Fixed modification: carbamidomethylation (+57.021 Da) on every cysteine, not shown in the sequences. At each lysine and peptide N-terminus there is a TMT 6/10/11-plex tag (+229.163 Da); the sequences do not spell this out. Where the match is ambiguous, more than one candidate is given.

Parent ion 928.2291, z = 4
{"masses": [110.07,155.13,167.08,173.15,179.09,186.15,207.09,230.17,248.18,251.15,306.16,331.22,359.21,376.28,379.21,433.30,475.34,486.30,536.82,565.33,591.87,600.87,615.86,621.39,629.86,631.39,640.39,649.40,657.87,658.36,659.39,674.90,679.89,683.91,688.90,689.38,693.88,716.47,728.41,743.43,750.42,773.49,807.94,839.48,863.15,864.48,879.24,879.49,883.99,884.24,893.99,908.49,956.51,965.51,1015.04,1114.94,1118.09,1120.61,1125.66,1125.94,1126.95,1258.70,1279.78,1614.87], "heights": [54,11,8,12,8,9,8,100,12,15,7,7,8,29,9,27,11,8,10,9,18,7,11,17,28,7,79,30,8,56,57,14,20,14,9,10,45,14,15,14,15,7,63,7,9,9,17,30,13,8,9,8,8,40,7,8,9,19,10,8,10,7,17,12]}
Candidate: EKGPTTGEGALDLSDVHS[Phospho]PPKS[Phospho]PEGK, probability 80%; EKGPTTGEGALDLS[Phospho]DVHSPPKS[Phospho]PEGK, probability 20%
The peaks do not settle the modification site.
Protein's organism: Homo sapiens
Annotated peaks (top candidate):
mz,ion
230.17,cleaved tag
640.39,y8-H3PO4(2+)
807.94,b12(2+)
659.39,y4
658.36,b9(2+)
110.07,immonium H
693.88,b10(2+)
965.51,b15(2+)
376.28,y1
629.86,b8(2+)
433.30,y2
591.87,y7-H3PO4(2+)
1279.78,y8-H3PO4
728.41,y5-H3PO4
750.42,b11(2+)
716.47,b2
1614.87,b12
689.38,y8(2+)
536.82,b6(2+)
565.33,b7(2+)
1118.09,b18-H3PO4(2+)
864.48,b13(2+)
359.21,b1
486.30,b5(2+)
956.51,b15-H2O(2+)
1258.70,b8
331.22,a1
1015.04,b16(2+)
773.49,b3

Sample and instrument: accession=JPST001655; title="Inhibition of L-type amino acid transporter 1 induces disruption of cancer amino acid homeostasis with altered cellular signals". The sample comes from Homo sapiens. Digestion protease: trypsin. The spectra were recorded on Q Exactive.